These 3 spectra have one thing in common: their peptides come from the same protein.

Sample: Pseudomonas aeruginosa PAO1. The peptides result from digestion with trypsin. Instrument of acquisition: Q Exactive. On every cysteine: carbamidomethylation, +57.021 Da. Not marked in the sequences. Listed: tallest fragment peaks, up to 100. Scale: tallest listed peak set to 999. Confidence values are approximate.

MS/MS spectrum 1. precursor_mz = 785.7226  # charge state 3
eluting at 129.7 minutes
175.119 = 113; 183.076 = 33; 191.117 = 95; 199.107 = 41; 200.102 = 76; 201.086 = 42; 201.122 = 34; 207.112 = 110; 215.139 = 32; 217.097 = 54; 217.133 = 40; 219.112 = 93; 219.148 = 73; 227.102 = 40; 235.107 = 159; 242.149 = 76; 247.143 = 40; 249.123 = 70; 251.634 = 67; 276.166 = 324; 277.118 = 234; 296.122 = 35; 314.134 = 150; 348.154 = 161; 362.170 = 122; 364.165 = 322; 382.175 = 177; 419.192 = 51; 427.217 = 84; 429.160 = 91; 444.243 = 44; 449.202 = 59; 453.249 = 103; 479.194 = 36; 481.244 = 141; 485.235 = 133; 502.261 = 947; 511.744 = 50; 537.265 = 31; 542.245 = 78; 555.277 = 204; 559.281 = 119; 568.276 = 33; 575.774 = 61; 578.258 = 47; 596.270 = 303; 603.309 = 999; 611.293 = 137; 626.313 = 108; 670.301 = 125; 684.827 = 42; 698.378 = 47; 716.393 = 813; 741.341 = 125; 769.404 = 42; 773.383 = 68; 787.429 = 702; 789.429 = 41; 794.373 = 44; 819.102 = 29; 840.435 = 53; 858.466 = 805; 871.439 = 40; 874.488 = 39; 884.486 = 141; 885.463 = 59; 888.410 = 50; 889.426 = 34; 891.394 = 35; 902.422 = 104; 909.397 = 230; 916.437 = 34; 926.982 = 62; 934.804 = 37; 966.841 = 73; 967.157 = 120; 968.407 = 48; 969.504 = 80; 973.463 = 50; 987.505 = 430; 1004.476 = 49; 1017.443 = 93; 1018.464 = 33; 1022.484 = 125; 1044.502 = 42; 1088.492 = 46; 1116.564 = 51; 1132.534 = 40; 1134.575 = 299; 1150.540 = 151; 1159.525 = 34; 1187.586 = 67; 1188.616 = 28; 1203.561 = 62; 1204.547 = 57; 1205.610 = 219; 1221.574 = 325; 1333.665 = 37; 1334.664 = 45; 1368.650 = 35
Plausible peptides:
1. FSFVDPTDLQAFEAALTPETR - high, 99%
Fragment matches: 175.119 (y1) | 183.076 (internal EA-H2O) | 191.117 (internal AF-CO) | 199.107 (internal PT) | 200.102 (internal QA) | 201.086 (internal EA) | 207.112 (a2) | 215.139 (internal LT) | 217.097 (b2-H2O) | 219.112 (internal AF) | 219.148 (internal FV-CO) | 227.102 (internal PE) | 235.107 (b2) | 242.149 (internal LQ) | 247.143 (internal FV) | 249.123 (internal FE-CO) | 251.634 (y4 2+) | 276.166 (y2) | 277.118 (internal FE) | 296.122 (internal DPT-H2O) | 314.134 (internal DPT) | 348.154 (internal AFE) | 362.170 (internal FVD) | 364.165 (b3-H2O) | 382.175 (b3) | 419.192 (internal AFEA) | 427.217 (internal PTDL) | 429.160 (internal DPTD) | 449.202 (internal SFVD) | 453.249 (a4) | 481.244 (b4) | 485.235 (y4-NH3) | 502.261 (y4) | 555.277 (internal PTDLQ) | 559.281 (y10-NH3 2+) | 568.276 (a5) | 578.258 (b5-H2O) | 596.270 (b5) | 603.309 (y5) | 626.313 (internal PTDLQA) | 698.378 (y6-H2O) | 716.393 (y6) | 787.429 (y7) | 794.373 (b7) | 858.466 (y8) | 871.439 (y16-H2O 2+) | 891.394 (b8-H2O) | 909.397 (b8) | 969.504 (y9-H2O) | 987.505 (y9) | 1004.476 (b9-H2O) | 1022.484 (b9) | 1116.564 (y10-H2O) | 1132.534 (b10-H2O) | 1134.575 (y10) | 1150.540 (b10) | 1203.561 (b11-H2O) | 1204.547 (b11-NH3) | 1205.610 (y11) | 1221.574 (b11) | 1333.665 (y12) | 1334.664 (y12 M+1) | 1368.650 (b12)

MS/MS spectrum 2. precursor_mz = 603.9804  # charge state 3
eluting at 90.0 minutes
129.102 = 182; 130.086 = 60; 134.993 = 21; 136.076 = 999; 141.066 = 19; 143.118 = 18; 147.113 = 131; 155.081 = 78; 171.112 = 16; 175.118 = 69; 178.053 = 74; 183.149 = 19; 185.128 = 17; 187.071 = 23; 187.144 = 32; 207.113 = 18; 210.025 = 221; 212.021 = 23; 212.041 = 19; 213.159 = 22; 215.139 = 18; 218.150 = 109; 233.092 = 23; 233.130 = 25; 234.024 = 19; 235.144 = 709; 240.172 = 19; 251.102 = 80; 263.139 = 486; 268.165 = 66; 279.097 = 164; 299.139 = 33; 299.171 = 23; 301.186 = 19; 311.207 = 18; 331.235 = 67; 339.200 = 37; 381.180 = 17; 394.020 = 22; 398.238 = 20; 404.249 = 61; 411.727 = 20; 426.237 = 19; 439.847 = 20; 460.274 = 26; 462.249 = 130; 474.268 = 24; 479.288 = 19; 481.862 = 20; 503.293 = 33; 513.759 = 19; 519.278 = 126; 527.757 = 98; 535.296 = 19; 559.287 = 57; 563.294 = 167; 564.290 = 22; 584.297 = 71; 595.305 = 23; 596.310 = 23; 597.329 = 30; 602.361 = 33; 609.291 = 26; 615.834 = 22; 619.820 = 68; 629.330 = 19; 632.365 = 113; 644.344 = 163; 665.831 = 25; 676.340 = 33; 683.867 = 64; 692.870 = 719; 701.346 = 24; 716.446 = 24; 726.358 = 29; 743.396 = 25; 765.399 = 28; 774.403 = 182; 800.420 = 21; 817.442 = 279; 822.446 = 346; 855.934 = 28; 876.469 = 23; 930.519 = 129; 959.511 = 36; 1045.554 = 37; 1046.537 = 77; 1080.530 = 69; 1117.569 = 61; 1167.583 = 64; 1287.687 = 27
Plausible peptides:
1. VYYPGLASHPQHELAK - high, 99%
Fragment matches: 129.102 (y1-H2O) | 130.086 (y1-NH3) | 136.076 (Imm-Y) | 143.118 (internal GL-CO) | 147.113 (y1) | 155.081 (internal PG) | 171.112 (internal GL) | 185.128 (internal LA) | 218.150 (y2) | 235.144 (a2) | 263.139 (b2) | 268.165 (internal PGL) | 299.171 (y5 2+) | 331.235 (y3) | 339.200 (internal PGLA) | 411.727 (y7 2+) | 426.237 (internal PGLAS) | 460.274 (y4) | 462.249 (y13 3+) | 559.287 (y10 2+) | 563.294 (internal PGLASH) | 615.834 (y11 2+) | 644.344 (y12 2+) | 676.340 (internal PQHELA) | 683.867 (y13-H2O 2+) | 692.870 (y13 2+) | 765.399 (y14-H2O 2+) | 774.403 (y14 2+) | 822.446 (y7) | 855.934 (y15 2+) | 959.511 (y8) | 1046.537 (y9) | 1117.569 (y10) | 1287.687 (y12)

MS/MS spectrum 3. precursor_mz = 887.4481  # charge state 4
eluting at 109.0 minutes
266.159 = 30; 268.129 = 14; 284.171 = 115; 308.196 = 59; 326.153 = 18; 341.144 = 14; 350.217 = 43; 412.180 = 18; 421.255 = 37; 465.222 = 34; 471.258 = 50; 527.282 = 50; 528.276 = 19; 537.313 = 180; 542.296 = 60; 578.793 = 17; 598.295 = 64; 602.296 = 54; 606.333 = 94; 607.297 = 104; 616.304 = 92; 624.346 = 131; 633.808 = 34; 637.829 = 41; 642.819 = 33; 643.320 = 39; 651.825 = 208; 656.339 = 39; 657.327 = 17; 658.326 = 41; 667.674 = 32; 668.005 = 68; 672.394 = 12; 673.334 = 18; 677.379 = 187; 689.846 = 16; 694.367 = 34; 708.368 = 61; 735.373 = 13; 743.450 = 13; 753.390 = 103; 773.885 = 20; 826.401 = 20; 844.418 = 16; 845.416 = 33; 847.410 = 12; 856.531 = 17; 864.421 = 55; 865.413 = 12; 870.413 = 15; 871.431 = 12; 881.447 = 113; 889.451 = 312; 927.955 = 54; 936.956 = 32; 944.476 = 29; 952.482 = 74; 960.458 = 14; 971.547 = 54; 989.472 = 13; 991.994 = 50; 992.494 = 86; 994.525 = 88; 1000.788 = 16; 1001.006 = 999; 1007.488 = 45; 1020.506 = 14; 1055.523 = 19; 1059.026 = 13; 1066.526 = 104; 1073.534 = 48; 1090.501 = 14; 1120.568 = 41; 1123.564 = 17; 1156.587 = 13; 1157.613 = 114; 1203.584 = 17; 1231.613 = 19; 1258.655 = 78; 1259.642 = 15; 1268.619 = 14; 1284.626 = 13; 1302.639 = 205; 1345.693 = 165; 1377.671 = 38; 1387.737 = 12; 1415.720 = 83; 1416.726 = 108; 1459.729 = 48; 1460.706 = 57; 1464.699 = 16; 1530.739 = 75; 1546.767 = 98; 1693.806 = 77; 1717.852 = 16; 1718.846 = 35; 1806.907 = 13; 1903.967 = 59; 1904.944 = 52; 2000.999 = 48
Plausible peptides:
1. VIHAGQAPDPSTGAIMPPIYANSTYIQESPGVHK - high, 99%
Fragment matches: 266.159 (y2-H2O) | 284.171 (y2) | 308.196 (internal PPI) | 326.153 (internal MPP) | 350.217 (b3) | 412.180 (internal QAPD) | 421.255 (b4) | 471.258 (internal PPIY) | 527.282 (internal PSTGAI) | 528.276 (b11-H2O 2+) | 537.313 (y5) | 542.296 (internal PPIYA) | 578.793 (b12-H2O 2+) | 606.333 (b6) | 607.297 (b13-H2O 2+) | 616.304 (b13 2+) | 624.346 (y6) | 642.819 (b14-H2O 2+) | 643.320 (b14-NH3 2+) | 651.825 (b14 2+) | 656.339 (internal PPIYAN) | 667.674 (y18 3+) | 668.005 (y18 3+ M+1) | 673.334 (y12 2+) | 677.379 (b7) | 708.368 (b15 2+) | 735.373 (y7-H2O) | 753.390 (y7) | 773.885 (b16 2+) | 847.410 (y15 2+) | 864.421 (y8-NH3) | 871.431 (b9-H2O) | 881.447 (y8) | 889.451 (b9) | 952.482 (y17 2+) | 991.994 (y18-H2O 2+) | 992.494 (y18-NH3 2+) | 994.525 (y9) | 1001.006 (y18 2+) | 1055.523 (b11-H2O) | 1066.526 (y19 2+) | 1073.534 (b11) | 1156.587 (b12-H2O) | 1157.613 (y10) | 1231.613 (b13) | 1258.655 (y11) | 1268.619 (b25-NH3 2+) | 1284.626 (b14-H2O) | 1302.639 (b14) | 1345.693 (y12) | 1387.737 (a15) | 1415.720 (b15) | 1416.726 (b15 M+1) | 1459.729 (y13) | 1530.739 (y14) | 1546.767 (b16) | 1693.806 (y15) | 1806.907 (y16) | 1903.967 (y17) | 2000.999 (y18)

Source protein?
Probable cystathionine gamma-lyase (PA0400, Q9I6A0).

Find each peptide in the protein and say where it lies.
VIHAGQAPDPSTGAIMPPIYANSTYIQESPGVHK (19-52), FSFVDPTDLQAFEAALTPETR (129-149), VYYPGLASHPQHELAK (286-301).

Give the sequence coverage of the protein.
covered=71; length=394 residues; coverage=18%